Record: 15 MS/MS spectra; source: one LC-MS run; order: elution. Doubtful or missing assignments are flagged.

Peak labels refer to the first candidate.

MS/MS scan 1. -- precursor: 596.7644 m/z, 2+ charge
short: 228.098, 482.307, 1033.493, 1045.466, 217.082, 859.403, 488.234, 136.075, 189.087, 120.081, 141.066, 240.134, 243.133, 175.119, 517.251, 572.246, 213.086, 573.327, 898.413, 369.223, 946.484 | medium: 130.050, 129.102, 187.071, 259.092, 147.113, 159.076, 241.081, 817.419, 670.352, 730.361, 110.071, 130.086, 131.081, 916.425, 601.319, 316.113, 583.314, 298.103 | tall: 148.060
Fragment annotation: y1-18 (130.050), y1 (148.060), internal-EG-28 (159.076), internal-EG (187.071), b2-18 (240.134), internal-EL (243.133), y2-18 (259.092), y3-18 (316.113), b4 (488.234), a5 (573.327), b5-18 (583.314), b5 (601.319), b6 (730.361), b7 (859.403), b8-18 (898.413), b8 (916.425), b9 (1045.466)
Suggested sequence: KETELEEGEE
P(correct): 0.99
Mods: none
Molecular formula: C48H77N11O24
Error: -0.0 ppm

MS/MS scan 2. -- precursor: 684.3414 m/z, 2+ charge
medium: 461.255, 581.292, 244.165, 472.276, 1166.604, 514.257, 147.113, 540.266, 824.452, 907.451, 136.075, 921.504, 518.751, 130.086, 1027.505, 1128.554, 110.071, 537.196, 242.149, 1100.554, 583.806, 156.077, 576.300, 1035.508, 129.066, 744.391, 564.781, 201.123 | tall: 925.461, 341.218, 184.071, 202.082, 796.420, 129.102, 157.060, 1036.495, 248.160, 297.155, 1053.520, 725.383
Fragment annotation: internal-AG (129.066), y1-18 (129.102), y1-17 (130.086), imm. Y (136.075), y1 (147.113), b2-18 (184.071), internal-SL (201.123), b2 (202.082), internal-LQ (242.149), y2 (248.160), b3-18 (297.155), y9-17(2+) (518.751), y4 (540.266), y10(2+) (583.806), y6 (725.383), y7 (796.420), y8-18 (907.451), y8 (925.461), y9-18 (1035.508), y9-17 (1036.495), y9 (1053.520), y10 (1166.604)
Suggested sequence: [+57.0215]-GSLQEAGKYETK
P(correct): 0.70
Alternatives: another sequence or form, 0.30

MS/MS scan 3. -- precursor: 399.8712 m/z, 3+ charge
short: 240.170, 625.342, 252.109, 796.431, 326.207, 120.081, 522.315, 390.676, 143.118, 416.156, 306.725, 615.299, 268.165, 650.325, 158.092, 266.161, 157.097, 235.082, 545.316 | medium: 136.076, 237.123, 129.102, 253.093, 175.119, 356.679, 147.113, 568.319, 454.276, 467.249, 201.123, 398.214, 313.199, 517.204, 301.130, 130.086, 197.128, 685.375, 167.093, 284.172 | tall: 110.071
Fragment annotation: imm. H (110.071), y1-18 (129.102), y1-17 (130.086), imm. Y (136.076), y1 (147.113), a2 (237.123), internal-NH (252.109), internal-HD (253.093), y2-18 (266.161), y2 (284.172), internal-YH (301.130), y3 (398.214), internal-YHD (416.156), y8(2+) (467.249), b4 (517.204), y5 (568.319), y7 (796.431)
Suggested sequence: TYHDIGLNHK
P(correct): 0.99
Mods: none
Molecular formula: C53H80N16O16
Error: -1.7 ppm

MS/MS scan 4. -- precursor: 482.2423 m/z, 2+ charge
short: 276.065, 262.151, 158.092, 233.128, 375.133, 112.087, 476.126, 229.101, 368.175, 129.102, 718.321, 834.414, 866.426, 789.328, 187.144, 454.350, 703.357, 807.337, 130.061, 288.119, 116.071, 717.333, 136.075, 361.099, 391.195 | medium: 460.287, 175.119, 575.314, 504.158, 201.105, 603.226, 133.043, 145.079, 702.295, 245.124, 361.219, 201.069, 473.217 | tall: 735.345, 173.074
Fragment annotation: y1-18 (129.102), imm. Y (136.075), a2 (233.128), y6 (703.357), y7 (866.426)
Suggested sequence: PYGLEEQK
P(correct): 0.55
Alternatives: another sequence or form, 0.45

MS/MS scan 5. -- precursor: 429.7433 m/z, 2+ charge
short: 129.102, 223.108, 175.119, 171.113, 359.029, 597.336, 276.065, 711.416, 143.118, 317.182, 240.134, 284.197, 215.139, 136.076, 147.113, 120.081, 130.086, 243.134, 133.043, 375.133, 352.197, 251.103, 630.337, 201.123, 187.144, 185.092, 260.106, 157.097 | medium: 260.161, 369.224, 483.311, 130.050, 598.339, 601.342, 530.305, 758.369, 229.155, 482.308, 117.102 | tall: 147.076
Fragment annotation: y1 (175.119), b3-18 (240.134), y5 (530.305), y6 (601.342)
Suggested sequence: GSLAGQIGR
P(correct): 0.80
Alternatives: another sequence or form, 0.20

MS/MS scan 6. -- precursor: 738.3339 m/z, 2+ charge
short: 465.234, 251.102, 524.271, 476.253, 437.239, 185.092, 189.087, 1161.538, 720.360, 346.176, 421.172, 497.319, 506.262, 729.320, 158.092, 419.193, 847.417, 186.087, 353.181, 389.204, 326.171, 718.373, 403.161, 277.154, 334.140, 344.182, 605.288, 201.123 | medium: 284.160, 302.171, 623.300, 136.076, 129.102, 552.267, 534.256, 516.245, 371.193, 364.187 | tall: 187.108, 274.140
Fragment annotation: a2 (158.092), b2 (186.087), y5 (605.288), y6 (718.373), y7 (847.417), y10 (1161.538)
Suggested sequence: NAEDAQELSDVER
P(correct): 0.90
Mods: none
Molecular formula: C58H94N18O27
Error: -0.2 ppm

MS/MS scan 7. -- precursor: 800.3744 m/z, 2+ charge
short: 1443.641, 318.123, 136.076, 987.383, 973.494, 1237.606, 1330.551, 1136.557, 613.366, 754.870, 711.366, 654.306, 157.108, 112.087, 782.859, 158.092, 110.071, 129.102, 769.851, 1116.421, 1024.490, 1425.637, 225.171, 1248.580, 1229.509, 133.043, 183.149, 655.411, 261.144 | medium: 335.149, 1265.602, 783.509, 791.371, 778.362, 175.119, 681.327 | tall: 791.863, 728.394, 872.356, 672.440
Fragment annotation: imm. R-17 (112.087), imm. C(cam) (133.043), imm. Y (136.076), y1-18 (157.108), y1-17 (158.092), y1 (175.119), y2-17 (318.123), y2 (335.149), b5 (613.366), b6-17 (711.366), b6 (728.394), parent-18(2+) (791.371), parent-17(2+) (791.863), y7 (872.356), b9 (973.494), y8 (987.383), y9 (1116.421), b10 (1136.557), y10 (1229.509), a11 (1237.606), b11-17 (1248.580), b11 (1265.602), y11 (1330.551), b12 (1425.637), y12 (1443.641)
Suggested sequence: RLTLEDSGTYEC[+57.0215]R
P(correct): 0.99
Mods: carbamidomethylation on C12
Molecular formula: C65H106N20O25S
Error: -1.0 ppm

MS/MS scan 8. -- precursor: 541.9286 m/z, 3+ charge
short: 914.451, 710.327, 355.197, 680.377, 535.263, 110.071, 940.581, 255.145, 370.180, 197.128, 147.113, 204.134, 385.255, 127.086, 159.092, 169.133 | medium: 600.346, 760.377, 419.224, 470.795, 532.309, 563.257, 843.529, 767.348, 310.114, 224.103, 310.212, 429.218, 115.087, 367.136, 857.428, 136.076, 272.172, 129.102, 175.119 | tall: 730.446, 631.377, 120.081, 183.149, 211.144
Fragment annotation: imm. H (110.071), imm. F (120.081), y1 (175.119), y2-17 (255.145), y2 (272.172), b2 (310.114), b3 (367.136), y3 (385.255), y7(2+) (429.218), a5 (535.263), b5 (563.257), y5 (600.346), b6 (710.327), y6 (760.377), b7 (767.348), y7 (857.428), y8 (914.451)
Suggested sequence: DH[+57.0215]GPVFGPC[+57.0215]SQLPR
P(correct): 0.55
Alternatives: [+57.0215]-DHGPVFGPC[+57.0215]SQLPR, 0.15; D[+57.0215]HGPVFGPC[+57.0215]SQLPR, 0.05; another sequence or form, 0.25
Too few site-determining ions to place the modification firmly.

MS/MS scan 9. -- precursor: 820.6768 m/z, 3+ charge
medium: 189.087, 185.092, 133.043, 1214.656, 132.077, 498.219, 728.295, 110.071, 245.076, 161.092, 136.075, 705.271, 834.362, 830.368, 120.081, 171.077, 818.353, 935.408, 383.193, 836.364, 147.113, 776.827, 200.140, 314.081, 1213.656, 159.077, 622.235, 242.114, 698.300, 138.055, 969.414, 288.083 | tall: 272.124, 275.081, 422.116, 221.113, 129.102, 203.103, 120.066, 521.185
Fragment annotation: y1 (120.066), imm. C(cam) (133.043), internal-AS (159.077), internal-ST-28 (161.092), internal-ST-18 (171.077), internal-ST (189.087), y2-18 (203.103), y2 (221.113), internal-DE (245.076), b2 (275.081), internal-GDD (288.083), internal-PLGD (383.193), b3 (422.116), internal-PLGDD (498.219), b4 (521.185), b5 (622.235), b6-18 (705.271), b12(2+) (728.295), b13(2+) (776.827), b7-18 (818.353), b7 (836.364)
Suggested sequence: NC[+57.0215]M[+15.9949]VTTLC[+57.0215]C[+57.0215]GKNPLGDDEASTT
P(correct): 0.90
Mods: carbamidomethylation on C2, oxidation on M3, carbamidomethylation on C8 and carbamidomethylation on C9
Molecular formula: C95H158N28O40S4
Error: +0.5 ppm

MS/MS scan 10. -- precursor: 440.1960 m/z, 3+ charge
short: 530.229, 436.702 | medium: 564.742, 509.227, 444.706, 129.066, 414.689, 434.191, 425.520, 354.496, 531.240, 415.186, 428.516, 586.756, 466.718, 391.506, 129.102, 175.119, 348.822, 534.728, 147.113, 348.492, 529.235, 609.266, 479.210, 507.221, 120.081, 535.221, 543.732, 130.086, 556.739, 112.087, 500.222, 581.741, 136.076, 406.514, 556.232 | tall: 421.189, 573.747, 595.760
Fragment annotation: no ion series assigned
Suggested sequence: no peptide assigned

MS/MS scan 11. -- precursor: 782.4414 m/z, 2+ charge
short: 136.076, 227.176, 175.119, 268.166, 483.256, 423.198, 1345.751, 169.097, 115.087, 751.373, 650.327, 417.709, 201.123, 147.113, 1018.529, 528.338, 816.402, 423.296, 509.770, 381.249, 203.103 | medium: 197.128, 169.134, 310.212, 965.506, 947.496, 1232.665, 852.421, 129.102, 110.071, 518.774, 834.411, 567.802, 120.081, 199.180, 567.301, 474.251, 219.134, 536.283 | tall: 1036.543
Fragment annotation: imm. H (110.071), internal-AP (169.097), internal-PV-28 (169.134), internal-PV (197.128), internal-LI-28 (199.180), y2-18 (201.123), internal-TT (203.103), y2 (219.134), internal-LI (227.176), internal-APV (268.166), internal-PVL (310.212), internal-IAPV (381.249), b8-18(2+) (417.709), b4 (423.198), internal-PVLI (423.296), b9-18(2+) (474.251), b9(2+) (483.256), b10-18(2+) (509.770), b10(2+) (518.774), y5 (528.338), b5 (536.283), b11(2+) (567.301), b11(2+) M+1 (567.802), b6 (650.327), b7 (751.373), b8-18 (834.411), b8 (852.421), b9-18 (947.496), b9 (965.506), b10-18 (1018.529), b10 (1036.543), b12 (1232.665), b13 (1345.751)
Suggested sequence: AVDHINTTIAPVLIS
P(correct): 0.99
Mods: none
Molecular formula: C70H118N18O22
Error: +0.9 ppm

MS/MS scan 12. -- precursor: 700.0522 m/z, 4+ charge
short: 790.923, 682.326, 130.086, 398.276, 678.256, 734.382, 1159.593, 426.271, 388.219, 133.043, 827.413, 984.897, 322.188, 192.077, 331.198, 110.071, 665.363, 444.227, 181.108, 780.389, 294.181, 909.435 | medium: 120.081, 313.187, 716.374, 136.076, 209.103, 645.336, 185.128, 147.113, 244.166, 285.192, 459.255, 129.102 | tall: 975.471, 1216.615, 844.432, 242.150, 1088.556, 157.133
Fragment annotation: imm. H (110.071), imm. F (120.081), y1-18 (129.102), y1-17 (130.086), imm. C(cam) (133.043), imm. Y (136.076), y1 (147.113), a2 (181.108), b2 (209.103), b3 (322.188), y6 (665.363), y7 (780.389), y8 (909.435), y17(2+) (984.897)
Suggested sequence: AHLSIC[+57.0215]FPDYNGPNTYEDAGNYIK with a calcium ion in place of two protons (+37.947 Da) (unlocalised)
P(correct): 0.40
Alternatives: another sequence or form, 0.60

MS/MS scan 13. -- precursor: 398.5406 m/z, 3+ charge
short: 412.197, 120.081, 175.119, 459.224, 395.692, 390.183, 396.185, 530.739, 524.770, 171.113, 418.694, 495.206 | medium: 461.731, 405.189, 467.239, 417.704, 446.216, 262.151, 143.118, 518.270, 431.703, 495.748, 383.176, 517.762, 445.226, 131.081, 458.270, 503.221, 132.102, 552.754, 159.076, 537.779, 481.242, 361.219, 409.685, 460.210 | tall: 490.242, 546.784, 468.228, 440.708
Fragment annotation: imm. F (120.081), y1 (175.119), y8(2+) (417.704), y9(2+) (467.239)
Suggested sequence: FLVGPDGVPVR with a potassium ion in place of a proton (+37.956 Da) (unlocalised)
P(correct): 0.25
Alternatives: another sequence or form, 0.75

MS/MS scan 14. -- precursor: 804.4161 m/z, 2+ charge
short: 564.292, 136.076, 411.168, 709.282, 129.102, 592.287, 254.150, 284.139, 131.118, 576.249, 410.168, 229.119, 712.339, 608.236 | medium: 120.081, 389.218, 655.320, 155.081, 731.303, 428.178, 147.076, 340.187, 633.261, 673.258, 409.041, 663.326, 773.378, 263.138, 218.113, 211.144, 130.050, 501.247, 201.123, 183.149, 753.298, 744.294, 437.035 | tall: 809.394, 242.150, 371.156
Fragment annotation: imm. F (120.081), y1-17 (130.050), y1 (147.076), internal-PG (155.081), internal-PL-28 (183.149), internal-PL (211.144), y2 (218.113), b2 (242.150), internal-PW (284.139), internal-PLE (340.187), b3 (389.218), y4 (501.247), internal-PGPGPW (592.287), y6 (655.320), y7 (712.339), y8 (809.394)
Suggested sequence: IQFAPLEPGPGPWAQ
P(correct): 0.99
Mods: none
Molecular formula: C77H110N18O20
Error: +2.0 ppm

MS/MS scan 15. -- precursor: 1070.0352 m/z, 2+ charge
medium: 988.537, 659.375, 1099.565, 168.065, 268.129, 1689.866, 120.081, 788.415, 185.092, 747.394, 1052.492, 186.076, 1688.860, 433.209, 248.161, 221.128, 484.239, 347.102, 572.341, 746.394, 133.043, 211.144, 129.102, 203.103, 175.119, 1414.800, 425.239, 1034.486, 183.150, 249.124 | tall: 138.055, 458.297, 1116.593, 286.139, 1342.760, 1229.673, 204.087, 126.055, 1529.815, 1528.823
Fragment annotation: imm. F (120.081), y1-18 (129.102), imm. C(cam) (133.043), internal-PL-28 (183.150), b2-18 (185.092), b2 (203.103), internal-PL (211.144), internal-TF-28 (221.128), y2 (248.161), internal-TF (249.124), b3-18 (286.139), internal-C[+57.0215]N[+0.9840]A (347.102), b4-18 (433.209), y4 (458.297), y5 (572.341), y6 (659.375), y7 (788.415), y9 (988.537), y10-17 (1099.565), y10 (1116.593), y11 (1229.673), y12 (1342.760), y14 (1528.823), y14 M+1 (1529.815), y15 (1688.860), y15 M+1 (1689.866)
Suggested sequence: TTTFC[+57.0215]N[+0.9840]ALIQSLESNPLTK
P(correct): 0.90
Mods: carbamidomethylation on C5 and deamidation on N6
Molecular formula: C92H151N23O33S
Error: -0.3 ppm

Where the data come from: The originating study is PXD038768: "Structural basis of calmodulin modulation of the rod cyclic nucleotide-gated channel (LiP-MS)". The sample was prepared from Bos taurus. The protein sample was treated with trypsin for digestion. The instrument in this experiment was Orbitrap Exploris 480; ions were fragmented by HCD.